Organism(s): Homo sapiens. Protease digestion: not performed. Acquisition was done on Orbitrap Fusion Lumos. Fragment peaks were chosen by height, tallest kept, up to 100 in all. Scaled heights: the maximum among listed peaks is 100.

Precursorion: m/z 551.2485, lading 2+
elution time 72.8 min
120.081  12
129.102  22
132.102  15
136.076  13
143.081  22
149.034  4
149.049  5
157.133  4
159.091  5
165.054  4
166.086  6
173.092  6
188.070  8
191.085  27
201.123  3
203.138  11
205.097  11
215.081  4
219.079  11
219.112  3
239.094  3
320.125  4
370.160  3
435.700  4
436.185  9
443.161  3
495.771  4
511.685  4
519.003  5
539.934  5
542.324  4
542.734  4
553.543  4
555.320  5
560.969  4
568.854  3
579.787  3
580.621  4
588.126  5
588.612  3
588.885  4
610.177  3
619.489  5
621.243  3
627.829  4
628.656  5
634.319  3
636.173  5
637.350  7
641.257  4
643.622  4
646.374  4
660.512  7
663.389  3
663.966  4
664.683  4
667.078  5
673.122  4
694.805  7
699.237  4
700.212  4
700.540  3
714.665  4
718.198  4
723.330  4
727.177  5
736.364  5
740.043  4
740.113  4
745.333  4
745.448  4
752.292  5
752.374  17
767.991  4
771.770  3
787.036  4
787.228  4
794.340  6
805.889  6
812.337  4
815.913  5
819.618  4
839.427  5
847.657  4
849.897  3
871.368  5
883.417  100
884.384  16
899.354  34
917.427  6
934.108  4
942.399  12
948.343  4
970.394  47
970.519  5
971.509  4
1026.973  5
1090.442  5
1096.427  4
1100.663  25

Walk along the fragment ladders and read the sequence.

The neutral mass of the precursor (m/z 551.2485, 2+) is 1100.482 Da.

y series (read from the C-terminus; start 19.018, water plus a proton):
y1 132.102: +113.084 = L/I
y2 203.138: +71.036 = A
y ion 637.350: +434.212 = a gap, left open
y ion 752.374: +115.024 = D
y ion 883.417: +131.043 = M
From the final y ion to the full peptide (MH+): 218.07 = a gap that may be A + M(+15.99), or M + S (this step gives no order)

From a start of one proton (1.007), the b ions read from the N-terminal end:
b2 219.079: +218.072 = a gap that may be A + M(+15.99), or M + S (this step gives no order)
b ion 621.243: +402.164 = a gap, left open
b ion 752.292: +131.049 = M
b ion 899.354: +147.062 = F
b ion 970.394: +71.040 = A
Subtracting water and the last b ion from MH+: 113.09 = L/I

Between the cleavages of b 621.243 and y 637.350, by the precursor mass: 156.10 = R

Result: [218.072 Da]MDRMFAL, incomplete where a mass is shown. L is written for L/I.

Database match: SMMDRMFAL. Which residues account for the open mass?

218.072: SM, 218.073 by calculation
The whole peptide comes to 1100.482 Da, against 1100.482 measured.

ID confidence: almost certain, 99%
Assignments:
y7	883.417
b8	970.394
b7	899.354
a2	191.085
y6	752.374
y1	132.102
immonium F	120.081
a8	942.399
y2	203.138
b2	219.079
y5	637.350
b6	752.292
parent-NH3++	542.734
b5	621.243